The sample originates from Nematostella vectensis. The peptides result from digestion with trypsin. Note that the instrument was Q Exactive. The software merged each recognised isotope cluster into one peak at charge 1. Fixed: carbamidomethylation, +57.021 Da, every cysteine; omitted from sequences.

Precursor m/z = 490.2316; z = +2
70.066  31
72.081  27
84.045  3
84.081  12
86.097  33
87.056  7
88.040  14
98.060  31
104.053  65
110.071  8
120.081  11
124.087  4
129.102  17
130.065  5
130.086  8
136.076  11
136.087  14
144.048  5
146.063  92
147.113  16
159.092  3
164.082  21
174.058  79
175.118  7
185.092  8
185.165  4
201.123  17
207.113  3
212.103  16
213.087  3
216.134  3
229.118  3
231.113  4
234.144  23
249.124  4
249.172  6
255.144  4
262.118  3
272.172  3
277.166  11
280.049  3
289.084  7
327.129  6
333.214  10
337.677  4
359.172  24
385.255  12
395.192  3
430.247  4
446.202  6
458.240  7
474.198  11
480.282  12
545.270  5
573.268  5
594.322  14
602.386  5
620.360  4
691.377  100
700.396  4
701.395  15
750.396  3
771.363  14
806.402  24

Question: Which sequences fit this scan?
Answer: {"[Acetyl]-MDPNFVSK": "99%"}

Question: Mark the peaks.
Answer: 147.113 -> y(1); 234.144 -> y(2); 333.214 -> y(3); 480.282 -> y(4); 594.322 -> y(5); 691.377 -> y(6); 806.402 -> y(7); 174.058 -> b(1); 289.084 -> b(2); 129.102 -> y(1)-H2O; 130.086 -> y(1)-NH3; 216.134 -> y(2)-H2O; 337.677 -> y(6)-NH3 2+; 395.192 -> y(7)-NH3 2+; 146.063 -> a(1); 185.092 -> int DP-CO; 212.103 -> int PN; 213.087 -> int DP; 262.118 -> int NF; 327.129 -> int DPN; 359.172 -> int PNF; 458.240 -> int PNFV; 474.198 -> int DPNF; 545.270 -> int PNFVS; 70.066 -> imm. P; 72.081 -> imm. V; 84.081 -> imm. K-NH3; 87.056 -> imm. N; 88.040 -> imm. D; 104.053 -> imm. M; 120.081 -> imm. F

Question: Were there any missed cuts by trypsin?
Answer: Missed sites: 0.

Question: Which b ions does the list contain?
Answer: b1 and b2.

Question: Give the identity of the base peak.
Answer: The signal at m/z 691.377 corresponds to y(6), namely the last 6 residues (PNFVSK), charge 1+.